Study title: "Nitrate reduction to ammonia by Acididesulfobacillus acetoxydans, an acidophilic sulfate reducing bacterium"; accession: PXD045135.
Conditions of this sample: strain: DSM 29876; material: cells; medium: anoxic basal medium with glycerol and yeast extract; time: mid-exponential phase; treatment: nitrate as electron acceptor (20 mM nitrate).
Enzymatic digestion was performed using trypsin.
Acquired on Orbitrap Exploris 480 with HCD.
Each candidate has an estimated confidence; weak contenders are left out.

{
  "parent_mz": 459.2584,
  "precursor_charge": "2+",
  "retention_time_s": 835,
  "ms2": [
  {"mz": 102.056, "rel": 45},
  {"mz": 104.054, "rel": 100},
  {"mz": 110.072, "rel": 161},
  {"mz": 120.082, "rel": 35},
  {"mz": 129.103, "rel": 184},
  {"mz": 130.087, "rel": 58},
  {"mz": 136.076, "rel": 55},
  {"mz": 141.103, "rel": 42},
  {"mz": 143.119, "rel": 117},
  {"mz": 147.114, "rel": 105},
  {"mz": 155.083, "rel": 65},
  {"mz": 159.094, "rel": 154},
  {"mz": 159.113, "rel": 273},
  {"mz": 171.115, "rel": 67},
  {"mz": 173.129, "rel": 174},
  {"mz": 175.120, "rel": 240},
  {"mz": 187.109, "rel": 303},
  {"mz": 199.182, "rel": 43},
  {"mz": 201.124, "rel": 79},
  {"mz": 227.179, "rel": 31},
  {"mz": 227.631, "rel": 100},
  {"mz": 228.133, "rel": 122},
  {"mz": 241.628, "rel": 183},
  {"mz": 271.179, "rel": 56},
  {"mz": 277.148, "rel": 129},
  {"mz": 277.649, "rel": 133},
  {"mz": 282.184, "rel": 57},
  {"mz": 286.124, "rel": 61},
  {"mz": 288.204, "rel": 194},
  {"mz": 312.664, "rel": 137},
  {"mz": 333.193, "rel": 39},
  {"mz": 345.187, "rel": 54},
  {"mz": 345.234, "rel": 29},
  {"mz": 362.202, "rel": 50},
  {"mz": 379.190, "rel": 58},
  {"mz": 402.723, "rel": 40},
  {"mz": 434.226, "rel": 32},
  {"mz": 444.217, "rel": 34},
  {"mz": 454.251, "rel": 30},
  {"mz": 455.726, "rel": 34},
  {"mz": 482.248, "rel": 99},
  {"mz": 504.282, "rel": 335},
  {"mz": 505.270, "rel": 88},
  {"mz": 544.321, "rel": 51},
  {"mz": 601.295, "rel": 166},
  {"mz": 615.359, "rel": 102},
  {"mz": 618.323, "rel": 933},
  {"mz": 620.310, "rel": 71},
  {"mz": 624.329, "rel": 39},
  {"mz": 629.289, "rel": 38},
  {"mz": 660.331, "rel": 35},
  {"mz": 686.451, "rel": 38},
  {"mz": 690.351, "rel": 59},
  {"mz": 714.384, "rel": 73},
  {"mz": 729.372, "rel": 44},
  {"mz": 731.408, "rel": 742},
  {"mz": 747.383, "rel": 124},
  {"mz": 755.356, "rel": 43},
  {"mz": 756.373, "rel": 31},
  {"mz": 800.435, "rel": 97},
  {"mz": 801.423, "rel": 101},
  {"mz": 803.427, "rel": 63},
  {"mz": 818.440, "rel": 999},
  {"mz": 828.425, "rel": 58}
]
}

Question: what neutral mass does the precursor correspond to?
A neutral mass of 916.502 Da follows from (m/z − 1.00728) × 2.

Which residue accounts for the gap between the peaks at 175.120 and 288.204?
The match is leucine or isoleucine (L/I): gap 113.084, residue mass 113.084.

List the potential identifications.
#1 VSLNSEIR - 99%

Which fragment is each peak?
immonium E at 102.056; a2 at 159.113; internal-SL-CO at 173.129; y1 at 175.120; b2 at 187.109; internal-SL at 201.124; internal-LN at 228.133; y2-NH3 at 271.179; b3-H2O at 282.184; y2 at 288.204; y4 at 504.282; y5-NH3 at 601.295; y5 at 618.323; y6-NH3 at 714.384; y6 at 731.408; y7-H2O at 800.435; y7 at 818.440

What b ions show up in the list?
b2.

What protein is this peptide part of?
Alanine racemase (DEACI_0852, A0A8S0X3L7), residues 96 to 103.

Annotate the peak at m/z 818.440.
The signal at m/z 818.440 is annotated y7: the last 7 residues (SLNSEIR), charge 1+.

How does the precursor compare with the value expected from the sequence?
The theoretical m/z is 459.2562, which gives an error of +4.8 ppm.